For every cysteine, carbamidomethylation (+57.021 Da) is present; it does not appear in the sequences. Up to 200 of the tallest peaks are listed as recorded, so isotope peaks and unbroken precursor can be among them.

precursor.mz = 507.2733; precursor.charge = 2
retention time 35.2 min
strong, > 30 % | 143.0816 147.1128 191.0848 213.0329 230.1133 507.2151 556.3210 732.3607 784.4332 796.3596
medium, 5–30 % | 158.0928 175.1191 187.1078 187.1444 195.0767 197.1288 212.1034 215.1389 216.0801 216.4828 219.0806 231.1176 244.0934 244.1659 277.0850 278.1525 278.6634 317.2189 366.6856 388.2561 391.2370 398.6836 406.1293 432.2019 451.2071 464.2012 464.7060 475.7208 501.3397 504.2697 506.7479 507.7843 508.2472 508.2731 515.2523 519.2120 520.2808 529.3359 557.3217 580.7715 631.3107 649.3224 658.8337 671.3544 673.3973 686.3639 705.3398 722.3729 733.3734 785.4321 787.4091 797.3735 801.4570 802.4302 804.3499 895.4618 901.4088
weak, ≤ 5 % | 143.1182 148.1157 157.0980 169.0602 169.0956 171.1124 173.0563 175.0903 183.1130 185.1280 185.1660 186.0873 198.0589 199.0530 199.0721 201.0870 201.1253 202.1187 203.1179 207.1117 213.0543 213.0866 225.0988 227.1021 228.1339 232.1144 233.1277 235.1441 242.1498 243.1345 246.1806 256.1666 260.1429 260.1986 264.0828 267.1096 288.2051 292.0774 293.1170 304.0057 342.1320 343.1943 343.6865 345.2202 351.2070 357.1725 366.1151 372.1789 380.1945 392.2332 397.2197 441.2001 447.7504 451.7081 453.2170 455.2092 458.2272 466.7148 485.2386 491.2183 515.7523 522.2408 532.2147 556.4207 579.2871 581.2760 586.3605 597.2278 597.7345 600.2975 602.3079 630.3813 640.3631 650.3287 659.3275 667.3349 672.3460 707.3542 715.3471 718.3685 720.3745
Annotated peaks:
y1 +R: 175.1191
y3 +LG: 345.2202
y5 +PN: 556.3210
y5²⁺: 278.6634
y6 +D: 671.3544
y7 +L: 784.4332
b2 +TQ: 230.1133
b3 +L: 343.1943
b4 +D: 458.2272
y1-NH3: 158.0928
y8-NH3: 895.4618
b2-H2O: 212.1034
b2-NH3: 213.0866
b4-NH3: 441.2001
a2: 202.1187
b2+i: 231.1176
y5+i: 557.3217
y7+i: 785.4321
ID: TQLDPNLGR, probability 99%
Elemental formula: C42H72N14O15
Calculated monoisotopic mass: 1012.5302 Da
Explained intensity: 22%
Cleavages seen: 5 of 8
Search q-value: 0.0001
Stretches of unproven order: T1-Q2, P5-N6, L7-G8

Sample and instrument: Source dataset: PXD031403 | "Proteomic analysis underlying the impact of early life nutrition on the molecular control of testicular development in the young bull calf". Source species: Bos taurus. The sample: material: testes parenchyma. Enzyme: trypsin. Fragmentation: HCD; instrument: Q Exactive.